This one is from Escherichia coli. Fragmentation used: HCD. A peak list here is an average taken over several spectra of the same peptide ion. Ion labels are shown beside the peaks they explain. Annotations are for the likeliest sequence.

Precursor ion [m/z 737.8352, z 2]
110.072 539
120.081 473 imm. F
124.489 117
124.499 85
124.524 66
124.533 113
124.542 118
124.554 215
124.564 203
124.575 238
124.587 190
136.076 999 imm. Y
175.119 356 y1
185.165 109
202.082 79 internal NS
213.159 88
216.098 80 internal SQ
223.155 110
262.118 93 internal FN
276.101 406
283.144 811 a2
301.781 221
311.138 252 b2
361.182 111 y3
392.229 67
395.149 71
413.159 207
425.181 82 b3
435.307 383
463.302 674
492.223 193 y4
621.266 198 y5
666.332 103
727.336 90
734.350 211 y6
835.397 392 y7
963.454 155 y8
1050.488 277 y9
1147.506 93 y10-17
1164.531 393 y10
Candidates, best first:
1. YFNSQTLEMADR: 0.99
Modifications: none; Chemical formula: C63H95N17O22S; Calculated monoisotopic mass: 1473.6558 Da; Explained intensity: 54%; Protein match: Cell division protein FtsP (ftsP, P26648); Residues whose order the peaks leave open: Y1-F2, A10-D11